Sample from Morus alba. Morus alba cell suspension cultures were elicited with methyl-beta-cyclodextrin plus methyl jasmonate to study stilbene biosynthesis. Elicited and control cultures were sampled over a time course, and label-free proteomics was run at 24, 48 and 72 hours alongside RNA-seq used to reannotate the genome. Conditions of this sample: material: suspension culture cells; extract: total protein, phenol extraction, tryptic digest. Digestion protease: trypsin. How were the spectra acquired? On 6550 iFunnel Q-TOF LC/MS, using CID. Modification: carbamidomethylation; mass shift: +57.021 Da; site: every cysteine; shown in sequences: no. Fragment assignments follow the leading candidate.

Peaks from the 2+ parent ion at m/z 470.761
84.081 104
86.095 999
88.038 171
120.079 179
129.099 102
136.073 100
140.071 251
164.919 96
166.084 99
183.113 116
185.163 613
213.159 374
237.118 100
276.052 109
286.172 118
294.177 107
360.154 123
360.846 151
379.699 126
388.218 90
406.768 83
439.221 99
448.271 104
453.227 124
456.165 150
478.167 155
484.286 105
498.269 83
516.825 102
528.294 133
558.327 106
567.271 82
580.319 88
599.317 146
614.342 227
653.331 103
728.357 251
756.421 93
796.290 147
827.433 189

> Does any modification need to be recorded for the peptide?
No modification to report.

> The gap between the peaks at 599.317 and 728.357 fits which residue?
With a residue mass of 129.043, glutamate (E) matches the gap of 129.040.

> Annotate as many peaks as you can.
y2 +FK at 294.18; y4 +FG at 498.27; y5 +T at 599.32; y6 +E at 728.36; y7 +V at 827.43; b2 +IV at 213.16; a2 at 185.16; Imm-K-NH3 at 84.08; Imm-L/I at 86.10; Imm-F at 120.08

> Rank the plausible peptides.
IVETFGFK (99%)

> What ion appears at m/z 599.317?
Assignment for m/z 599.317: y5, i.e. the last 5 residues (TFGFK), charge 1+.

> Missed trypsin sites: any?
Zero.

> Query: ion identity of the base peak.
You are looking at Imm-L/I at m/z 86.095, which corresponds to the immonium ion of leucine or isoleucine.

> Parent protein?
UMP-CMP kinase (L484_000941, W9RMK2, Morus notabilis), residues 32 to 39.